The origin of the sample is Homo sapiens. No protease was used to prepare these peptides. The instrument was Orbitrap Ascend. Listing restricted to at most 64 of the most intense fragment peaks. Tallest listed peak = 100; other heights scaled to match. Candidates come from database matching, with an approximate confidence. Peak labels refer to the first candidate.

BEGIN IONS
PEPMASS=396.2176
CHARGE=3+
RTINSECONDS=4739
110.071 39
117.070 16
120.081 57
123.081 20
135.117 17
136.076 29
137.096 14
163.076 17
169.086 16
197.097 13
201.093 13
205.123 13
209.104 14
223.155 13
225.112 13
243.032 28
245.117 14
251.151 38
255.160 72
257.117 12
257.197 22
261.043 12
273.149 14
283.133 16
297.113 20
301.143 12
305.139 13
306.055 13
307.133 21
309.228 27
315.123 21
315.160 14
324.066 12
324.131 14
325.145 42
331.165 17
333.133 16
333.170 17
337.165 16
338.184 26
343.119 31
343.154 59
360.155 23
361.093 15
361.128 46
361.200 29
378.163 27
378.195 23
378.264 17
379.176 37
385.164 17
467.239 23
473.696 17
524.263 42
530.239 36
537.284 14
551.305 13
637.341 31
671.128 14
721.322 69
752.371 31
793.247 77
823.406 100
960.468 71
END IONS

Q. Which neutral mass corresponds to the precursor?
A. (m/z − 1.00728) × 3 = 1185.631 Da.

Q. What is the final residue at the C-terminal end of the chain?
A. W = tryptophan.

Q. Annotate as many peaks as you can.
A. y2 +RW 361.200, y3 +Y 524.263, y4 +I 637.341, y5 +D 752.371, y6 +A 823.406, y7 +H 960.468, y8++ +I 537.284, internal HAD 324.131, imm H 110.071, imm Y 136.076

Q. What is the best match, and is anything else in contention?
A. IIHADIYRW
Match probability: 99%
Alternatives: none close

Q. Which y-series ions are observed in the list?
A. y2, y3, y4, y5, y6, y7 and y8.

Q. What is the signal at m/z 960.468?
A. The ion at m/z 960.468 is y7, corresponding to the last 7 residues (HADIYRW), charge 1+.

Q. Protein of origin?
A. Methionine--tRNA ligase, cytoplasmic (MARS1, P56192), residues 338 to 346.